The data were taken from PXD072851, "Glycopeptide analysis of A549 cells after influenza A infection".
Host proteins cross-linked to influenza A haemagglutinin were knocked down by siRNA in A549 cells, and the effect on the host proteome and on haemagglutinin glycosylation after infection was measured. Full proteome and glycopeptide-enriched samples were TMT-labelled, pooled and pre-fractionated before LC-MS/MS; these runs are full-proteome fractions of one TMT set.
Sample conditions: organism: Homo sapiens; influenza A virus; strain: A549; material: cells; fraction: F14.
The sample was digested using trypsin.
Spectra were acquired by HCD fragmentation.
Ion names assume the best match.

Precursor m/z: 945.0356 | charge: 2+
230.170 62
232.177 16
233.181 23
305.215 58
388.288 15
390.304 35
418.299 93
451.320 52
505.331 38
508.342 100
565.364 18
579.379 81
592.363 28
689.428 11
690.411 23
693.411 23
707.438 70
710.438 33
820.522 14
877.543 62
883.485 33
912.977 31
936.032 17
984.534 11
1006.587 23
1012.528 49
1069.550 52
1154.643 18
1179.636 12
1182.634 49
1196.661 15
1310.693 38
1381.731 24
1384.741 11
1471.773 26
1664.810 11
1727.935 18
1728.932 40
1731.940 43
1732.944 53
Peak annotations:
y(1) +K[TMTpro]	451.320
y(2) +G	508.342
y(3) +A	579.379
y(4) +Q	707.438
y(5) +I	820.522
y(6) +G	877.543
y(7) +E	1006.587
y(8) +W[Trp->Kynurenin]	1196.661
y(10) +ST	1384.741
y(11) +S	1471.773
b(1) +[TMTpro]-L	418.299
b(2) +S	505.331
b(3) +S	592.363
b(4) +T	693.411
b(5) +W[Trp->Kynurenin]	883.485
b(6) +E	1012.528
b(7) +G	1069.550
b(8) +I	1182.634
b(9) +Q	1310.693
b(10) +A	1381.731
y(4)-H2O	689.428
y(4)-NH3	690.411
y(8)-NH3	1179.636
a(1)	390.304
a(6)	984.534
a(8)	1154.643
precursor-H2O^2	936.032
cleaved tag	305.215
Leading candidate: [TMTpro]-LSSTW[Trp->Kynurenin]EGIQAGK[TMTpro]
Certainty: 90%
Modified residues: a TMTpro tag on the N-terminus, oxidation to kynurenine on W5 and a TMTpro tag on K12; Bond coverage: 11 of 11; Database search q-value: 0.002; Protein: Transaldolase (TALDO1, P37837); Position in protein: 143-154; Organism: Homo sapiens